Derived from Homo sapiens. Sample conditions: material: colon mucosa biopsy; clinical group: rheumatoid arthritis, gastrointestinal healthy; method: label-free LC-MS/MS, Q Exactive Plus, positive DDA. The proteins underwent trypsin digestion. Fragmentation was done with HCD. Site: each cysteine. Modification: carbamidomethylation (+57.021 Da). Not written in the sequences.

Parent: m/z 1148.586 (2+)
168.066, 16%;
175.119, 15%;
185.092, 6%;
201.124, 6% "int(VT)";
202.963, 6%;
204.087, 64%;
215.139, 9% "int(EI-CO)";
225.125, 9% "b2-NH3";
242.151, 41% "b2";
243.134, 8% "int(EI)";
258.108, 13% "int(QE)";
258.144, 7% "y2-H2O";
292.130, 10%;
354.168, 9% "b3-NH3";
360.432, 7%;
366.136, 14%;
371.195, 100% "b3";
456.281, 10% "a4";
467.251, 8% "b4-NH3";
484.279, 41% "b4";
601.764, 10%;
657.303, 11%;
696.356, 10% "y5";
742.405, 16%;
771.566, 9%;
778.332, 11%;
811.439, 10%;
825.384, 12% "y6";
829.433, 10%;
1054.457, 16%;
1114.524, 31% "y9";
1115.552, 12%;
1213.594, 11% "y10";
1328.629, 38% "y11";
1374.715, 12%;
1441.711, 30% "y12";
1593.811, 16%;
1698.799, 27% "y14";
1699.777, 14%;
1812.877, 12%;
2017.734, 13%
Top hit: IQEIIEQLDVTTSEYEKEK with an M+1 precursor
Reliability: 80%
Next best: IQEIIEQ(+0.98)LDVTTSEYEKEK - 10%
A deamidated peptide is hard to tell from a heavier isotope of the unmodified one.
Observed mass: 2295.157 Da (M+1 peak)